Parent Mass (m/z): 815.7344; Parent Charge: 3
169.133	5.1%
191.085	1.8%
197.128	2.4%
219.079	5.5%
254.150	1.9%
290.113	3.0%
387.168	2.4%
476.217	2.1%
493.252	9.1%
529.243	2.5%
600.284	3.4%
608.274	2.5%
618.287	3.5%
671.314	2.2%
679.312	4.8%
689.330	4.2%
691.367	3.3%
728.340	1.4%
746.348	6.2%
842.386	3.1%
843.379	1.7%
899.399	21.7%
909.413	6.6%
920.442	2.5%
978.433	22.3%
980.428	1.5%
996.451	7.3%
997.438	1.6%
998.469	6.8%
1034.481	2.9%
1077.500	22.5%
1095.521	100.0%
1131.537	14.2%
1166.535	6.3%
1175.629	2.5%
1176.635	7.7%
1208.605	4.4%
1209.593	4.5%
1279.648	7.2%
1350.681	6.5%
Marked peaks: 493.252 y4 | 608.274 y5 | 679.312 y6 | 842.386 y7 | 899.399 y8 | 998.469 y9 | 1208.605 y11 | 1279.648 y12 | 219.079 b2 | 476.217 b5 | 618.287 b7 | 689.330 b8 | 746.348 b9 | 909.413 b10 | 996.451 b11 | 1095.521 b12 | 1166.535 b13 | 1350.681 b15 | 387.168 b4-H2O | 529.243 b6-H2O | 600.284 b7-H2O | 671.314 b8-H2O | 728.340 b9-H2O | 978.433 b11-H2O | 1077.500 b12-H2O | 191.085 a2 | 169.133 int. PV-CO | 197.128 int. PV | 254.150 int. PVG
Leading candidate: M(+15.99)ASVAAAAGYSVAALPVGYADFNGR
Certainty: high
Mods: oxidation on M1; Elemental formula: C108H165N29O34S; Calculated monoisotopic mass: 2444.1794 Da; Error: +0.8 ppm; Intensity explained: 86%; Cleavages seen: 17 of 24; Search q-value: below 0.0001; Source protein: Amidase domain-containing protein (SMACR_07005, A0A8S8ZT19); Neutral mass: 2444.181 Da; Stretches of unproven order: M1-A2, S3-A5, F22-R25

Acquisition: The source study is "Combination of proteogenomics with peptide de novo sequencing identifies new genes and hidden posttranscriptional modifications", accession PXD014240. Biological source: Sordaria macrospora. The sample: strain: R19027 (wild type); genotype: wild type; genome: PRJNA391581; material: mycelium; time: 7 days; medium: BMM liquid medium; method: trypsin digestion, pH 8. Protease: trypsin.